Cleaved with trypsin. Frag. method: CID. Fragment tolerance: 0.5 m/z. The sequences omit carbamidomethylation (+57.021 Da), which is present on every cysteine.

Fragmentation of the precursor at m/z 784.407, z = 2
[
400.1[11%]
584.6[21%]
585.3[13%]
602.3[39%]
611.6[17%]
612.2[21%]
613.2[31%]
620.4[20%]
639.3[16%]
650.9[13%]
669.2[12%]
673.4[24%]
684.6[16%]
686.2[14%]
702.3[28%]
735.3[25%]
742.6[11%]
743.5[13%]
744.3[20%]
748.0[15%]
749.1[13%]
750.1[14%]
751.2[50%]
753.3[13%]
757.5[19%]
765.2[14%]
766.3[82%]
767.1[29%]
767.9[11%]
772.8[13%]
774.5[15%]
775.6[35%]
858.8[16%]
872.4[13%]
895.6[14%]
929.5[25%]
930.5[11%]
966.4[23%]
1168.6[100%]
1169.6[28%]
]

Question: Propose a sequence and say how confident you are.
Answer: VSAAAPAAGGAAAPAAESK
Posterior probability: 99%
Could also be: none in contention

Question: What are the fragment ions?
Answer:
400.1 b5+
602.3 y6+
620.4 y15++
639.3 b8+
673.4 y7+
744.3 y8+
753.3 b10+
775.6 parent-H2O++
872.4 y10+
895.6 b12+
929.5 y11+
930.5 y11+ M+1
966.4 b13+
1168.6 y14+
1169.6 y14+ M+1

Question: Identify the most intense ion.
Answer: That's y14+ at m/z 1168.6, in other words the last 14 residues (PAAGGAAAPAAESK), charge 1+.

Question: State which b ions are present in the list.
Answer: b5, b8, b10, b12 and b13.